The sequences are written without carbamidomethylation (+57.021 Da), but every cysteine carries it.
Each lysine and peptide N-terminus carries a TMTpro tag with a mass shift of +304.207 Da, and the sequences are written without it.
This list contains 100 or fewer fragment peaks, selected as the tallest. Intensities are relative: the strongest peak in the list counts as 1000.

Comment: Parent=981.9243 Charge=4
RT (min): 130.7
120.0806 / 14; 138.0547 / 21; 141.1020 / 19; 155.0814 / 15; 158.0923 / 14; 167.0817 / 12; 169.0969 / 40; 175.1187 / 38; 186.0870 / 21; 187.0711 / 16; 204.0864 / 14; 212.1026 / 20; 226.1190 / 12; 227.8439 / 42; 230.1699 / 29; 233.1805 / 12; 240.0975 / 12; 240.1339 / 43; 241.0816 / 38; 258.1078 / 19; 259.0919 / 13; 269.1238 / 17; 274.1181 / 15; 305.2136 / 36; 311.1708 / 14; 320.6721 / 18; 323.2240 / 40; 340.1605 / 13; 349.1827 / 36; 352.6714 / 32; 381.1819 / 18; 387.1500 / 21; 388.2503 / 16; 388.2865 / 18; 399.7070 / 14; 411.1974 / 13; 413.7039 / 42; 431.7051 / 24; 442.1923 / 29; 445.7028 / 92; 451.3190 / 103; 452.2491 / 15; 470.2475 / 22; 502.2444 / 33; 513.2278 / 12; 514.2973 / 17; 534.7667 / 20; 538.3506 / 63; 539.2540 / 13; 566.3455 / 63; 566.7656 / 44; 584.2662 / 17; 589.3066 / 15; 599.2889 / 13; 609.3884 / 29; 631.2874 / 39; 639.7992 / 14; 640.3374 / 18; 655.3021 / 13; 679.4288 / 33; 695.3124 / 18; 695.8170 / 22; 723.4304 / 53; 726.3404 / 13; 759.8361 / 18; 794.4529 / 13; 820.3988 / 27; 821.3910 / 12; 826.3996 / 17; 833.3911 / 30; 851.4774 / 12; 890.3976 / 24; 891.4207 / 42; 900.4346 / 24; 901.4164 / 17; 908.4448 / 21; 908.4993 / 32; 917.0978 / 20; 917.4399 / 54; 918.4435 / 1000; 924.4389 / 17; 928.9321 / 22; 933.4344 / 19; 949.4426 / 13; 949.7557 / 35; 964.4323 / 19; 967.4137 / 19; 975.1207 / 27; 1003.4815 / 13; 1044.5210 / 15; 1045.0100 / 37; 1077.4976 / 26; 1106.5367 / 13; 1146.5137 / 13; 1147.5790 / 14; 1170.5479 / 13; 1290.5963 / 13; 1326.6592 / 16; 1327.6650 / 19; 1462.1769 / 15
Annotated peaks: y1 +K (451.3190) | y2 +D (566.3455) | y3 +L (679.4288) | y4 +D (794.4529) | y5 +G (851.4774) | y6 +G (908.4993) | b1 +M(ox) (452.2491) | b2 +H (589.3066) | b3++ +D (352.6714) | b4++ +G (381.1819) | b5 +E (890.3976) | b5++ (445.7028) | b6 +L (1003.4815) | b6++ (502.2444) | b7++ +E (566.7656) | b8++ +E (631.2874) | b9++ +Q (695.3124) | b10++ +E (759.8361) | b3-CH4SO (640.3374) | b5-CH4SO (826.3996) | intact tag (305.2136) | b9++ isotope (695.8170)
Proposed peptides:
1. M(ox)HDGELEEQEEDDEKS(ph)DS(ph)EGGDLDK	99%
Modified residues: oxidation on M1, phosphorylation on S16 and phosphorylation on S18 | Molecular formula: C135[13C]21H247N33[15N]6O71P2S | Monoisotopic mass: 3923.6639 Da | Intensity explained: 21% | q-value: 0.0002 | Protein: Midasin (MDN1, Q9NU22) | Species: Homo sapiens | Neutral mass: 3923.668 Da | Residues whose order the peaks leave open: E11-E19

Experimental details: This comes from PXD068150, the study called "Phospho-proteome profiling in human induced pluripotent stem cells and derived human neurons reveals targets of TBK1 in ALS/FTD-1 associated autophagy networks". This one is from Homo sapiens. Sample conditions: method: TMTpro 18-plex, Orbitrap HCD MS2. Enzymatic digestion was performed using trypsin. The fragments were produced by HCD.